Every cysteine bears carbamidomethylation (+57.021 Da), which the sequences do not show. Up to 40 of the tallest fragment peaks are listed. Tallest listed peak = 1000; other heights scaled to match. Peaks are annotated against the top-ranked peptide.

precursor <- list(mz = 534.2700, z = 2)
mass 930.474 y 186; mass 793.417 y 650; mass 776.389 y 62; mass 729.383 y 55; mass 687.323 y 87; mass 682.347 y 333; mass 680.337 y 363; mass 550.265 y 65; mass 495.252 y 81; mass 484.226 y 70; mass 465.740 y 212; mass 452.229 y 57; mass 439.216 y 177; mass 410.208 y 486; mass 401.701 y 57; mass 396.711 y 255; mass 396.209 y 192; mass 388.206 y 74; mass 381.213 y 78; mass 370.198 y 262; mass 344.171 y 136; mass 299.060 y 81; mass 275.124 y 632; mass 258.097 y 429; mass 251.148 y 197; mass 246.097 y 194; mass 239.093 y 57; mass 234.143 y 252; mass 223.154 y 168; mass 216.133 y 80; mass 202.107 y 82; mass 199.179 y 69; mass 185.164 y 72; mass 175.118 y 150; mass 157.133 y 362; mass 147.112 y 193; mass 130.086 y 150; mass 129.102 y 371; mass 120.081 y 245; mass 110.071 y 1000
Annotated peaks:
imm H	110.071
imm F	120.081
y1-H2O	129.102
y1-NH3	130.086
y1	147.112
y2-H2O	216.133
int. HL-CO	223.154
y2	234.143
int. HL	251.148
b2	275.124
b6^2+	344.171
b3-H2O	370.198
y3	381.213
b3	388.206
y8^2+	465.740
y4	495.252
y6	680.337
b6	687.323
y7-NH3	776.389
y7	793.417
y8	930.474
Match: HHLGQNFSK (confident)
Modifications: none
Theoretical neutral mass: 1066.5308 Da
Share of listed intensity explained: 63%
Bonds covered: 7 of 8
Source protein: Bifunctional glutamate/proline--tRNA ligase (EPRS1, P07814)
Protein positions: 1242-1250
Organism: Homo sapiens
Neutral mass: 1066.525 Da
Residues whose order the peaks leave open: G4-Q5

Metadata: Material from Homo sapiens was analysed. The spectra were recorded with HCD fragmentation.